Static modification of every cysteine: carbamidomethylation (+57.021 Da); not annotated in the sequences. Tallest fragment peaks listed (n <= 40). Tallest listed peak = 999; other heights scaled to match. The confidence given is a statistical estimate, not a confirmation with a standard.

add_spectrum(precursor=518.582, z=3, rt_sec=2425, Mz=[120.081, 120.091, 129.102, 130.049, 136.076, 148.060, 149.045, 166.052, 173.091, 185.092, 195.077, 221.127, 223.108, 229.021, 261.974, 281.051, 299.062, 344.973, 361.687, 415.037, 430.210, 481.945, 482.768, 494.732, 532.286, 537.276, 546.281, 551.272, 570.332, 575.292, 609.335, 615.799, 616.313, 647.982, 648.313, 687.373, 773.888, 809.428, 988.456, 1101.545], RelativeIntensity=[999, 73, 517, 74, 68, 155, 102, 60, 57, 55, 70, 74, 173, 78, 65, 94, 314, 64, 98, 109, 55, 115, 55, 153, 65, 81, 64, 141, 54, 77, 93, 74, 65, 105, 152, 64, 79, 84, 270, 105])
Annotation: 223.108 (y2) | 129.102 (b2++) | 687.373 (b6) | 430.210 (b8++) | 988.456 (b9) | 494.732 (b9++) | 1101.545 (b10) | 551.272 (b10++) | 615.799 (b11++) | 120.081 (imm. F)
Putative peptide: KKTEEAGDEIETFG
Estimated probability: 99%
Share of listed intensity explained: 49%
Bond coverage: 7 of 13
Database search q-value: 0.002
Organism: Homo sapiens
Precursor neutral mass: 1552.724 Da
Specificity: one end was not made by the enzyme

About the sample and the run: Taxonomy: Homo sapiens. The sample was digested using Lys-N. Instrument: Orbitrap Eclipse, HCD.